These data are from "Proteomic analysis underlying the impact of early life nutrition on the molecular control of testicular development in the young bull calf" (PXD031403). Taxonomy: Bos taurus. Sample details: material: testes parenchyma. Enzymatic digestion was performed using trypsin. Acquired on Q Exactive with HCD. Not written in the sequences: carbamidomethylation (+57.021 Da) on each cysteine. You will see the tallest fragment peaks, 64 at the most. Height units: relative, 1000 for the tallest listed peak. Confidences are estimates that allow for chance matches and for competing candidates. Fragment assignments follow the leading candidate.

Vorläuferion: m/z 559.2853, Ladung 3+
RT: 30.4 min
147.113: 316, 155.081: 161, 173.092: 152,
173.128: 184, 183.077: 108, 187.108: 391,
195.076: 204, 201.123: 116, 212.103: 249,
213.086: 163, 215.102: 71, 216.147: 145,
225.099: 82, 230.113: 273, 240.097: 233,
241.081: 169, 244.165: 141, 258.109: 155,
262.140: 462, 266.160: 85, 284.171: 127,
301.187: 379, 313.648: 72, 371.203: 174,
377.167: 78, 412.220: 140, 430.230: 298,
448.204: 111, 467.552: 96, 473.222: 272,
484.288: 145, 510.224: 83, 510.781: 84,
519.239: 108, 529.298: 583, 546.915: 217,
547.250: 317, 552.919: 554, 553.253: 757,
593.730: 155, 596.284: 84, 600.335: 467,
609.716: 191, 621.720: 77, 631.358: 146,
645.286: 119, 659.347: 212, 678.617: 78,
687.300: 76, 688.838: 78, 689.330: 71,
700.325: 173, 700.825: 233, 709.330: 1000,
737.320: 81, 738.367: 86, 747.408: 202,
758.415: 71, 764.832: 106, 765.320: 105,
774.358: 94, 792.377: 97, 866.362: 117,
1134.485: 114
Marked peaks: y1 +K = 147.113, y12^2+ = 688.838, y13^2+ +V = 738.367, b2 +SL = 201.123, a2 = 173.128
Candidate: SLVAEAENPQHQPQK
Assignment confidence: 60%
Precursor neutral mass: 1674.834 Da